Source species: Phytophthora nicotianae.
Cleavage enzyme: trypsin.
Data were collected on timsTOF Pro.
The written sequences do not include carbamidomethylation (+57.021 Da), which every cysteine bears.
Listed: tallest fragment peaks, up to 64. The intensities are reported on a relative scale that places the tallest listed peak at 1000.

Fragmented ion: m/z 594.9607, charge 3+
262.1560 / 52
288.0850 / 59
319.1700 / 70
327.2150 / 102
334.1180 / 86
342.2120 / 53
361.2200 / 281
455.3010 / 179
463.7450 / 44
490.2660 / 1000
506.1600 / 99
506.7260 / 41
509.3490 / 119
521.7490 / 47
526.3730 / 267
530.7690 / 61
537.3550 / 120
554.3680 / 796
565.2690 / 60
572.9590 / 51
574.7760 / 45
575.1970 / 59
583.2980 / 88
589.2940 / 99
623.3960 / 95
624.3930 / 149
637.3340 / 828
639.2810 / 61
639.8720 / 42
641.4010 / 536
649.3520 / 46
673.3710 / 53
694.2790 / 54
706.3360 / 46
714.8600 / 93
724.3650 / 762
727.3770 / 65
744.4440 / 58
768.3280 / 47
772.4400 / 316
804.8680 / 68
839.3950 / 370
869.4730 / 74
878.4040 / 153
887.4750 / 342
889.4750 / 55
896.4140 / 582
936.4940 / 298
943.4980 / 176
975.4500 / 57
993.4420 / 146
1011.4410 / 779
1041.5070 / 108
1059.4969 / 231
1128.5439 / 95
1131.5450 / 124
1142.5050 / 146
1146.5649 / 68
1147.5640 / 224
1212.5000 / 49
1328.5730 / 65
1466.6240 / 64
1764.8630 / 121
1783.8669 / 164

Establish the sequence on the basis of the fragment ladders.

The precursor ion (m/z 594.9607, charge 3+) has a neutral mass of 1781.860 Da.

y ions read from the C-terminal end; the starting point is water plus a proton (19.018):
y2 262.1560: +243.1382 = a gap consistent with D + K, or R + S
y3 361.2200: +99.0640 = V
y4 490.2660: +129.0460 = E
y5 637.3340: +147.0680 = F
y6 724.3650: +87.0310 = S
y7 839.3950: +115.0300 = D
y8 896.4140: +57.0190 = G
y9 1011.4410: +115.0270 = D
y(n) 1328.5730: +317.1320 = a gap consistent with M + W
Delta mass, final y ion to intact peptide (MH+): 454.29 = a gap, left open

The b series is read from the N-terminus and starts from a proton (1.007):
b(n) 342.2120: +341.2047 = a gap, left open
b(n) 455.3010: +113.0890 = L/I
b(n) 554.3680: +99.0670 = V
b(n) 641.4010: +87.0330 = S
b(n) 772.4400: +131.0390 = M
b(n) 887.4750: +115.0350 = D
b(n) 1146.5649: +259.0899 = a gap consistent with C(+57.02) + V, or M + Q

Sequence with mass gaps: [gap 341.2047]LVSMDGDSFEV[gap 243.1382]. Any L could be I.

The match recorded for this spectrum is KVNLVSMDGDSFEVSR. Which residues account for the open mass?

KVN accounts for the 341.2047 gap (calc. 341.206).
SR accounts for the 243.1382 gap (calc. 243.133).
Whole peptide: calculated 1781.862 Da, measured 1781.860.

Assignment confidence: very strong
Ion assignments: y4 = 490.27, y5 = 637.33, b5 = 554.37, y9 = 1011.44, y6 = 724.37, y8 = 896.41, b6 = 641.40, y7 = 839.40, b8 = 887.48, b7 = 772.44, y3 = 361.22, a5 = 526.37, b10 = 1059.50, b4 = 455.30, y8-18 = 878.40, y9-18 = 993.44, b10-18 = 1041.51, parent-17(3+) = 589.29, b6-18 = 623.40, b11-18 = 1128.54, y5(2+) = 319.17, b11 = 1146.56, y12 = 1328.57, b11-17(2+) = 565.27, internal DGD = 288.09, a7 = 744.44, b3 = 342.21, y2 = 262.16, y11-17 = 1212.50, b10-17(2+) = 521.75, b9-18(2+) = 463.75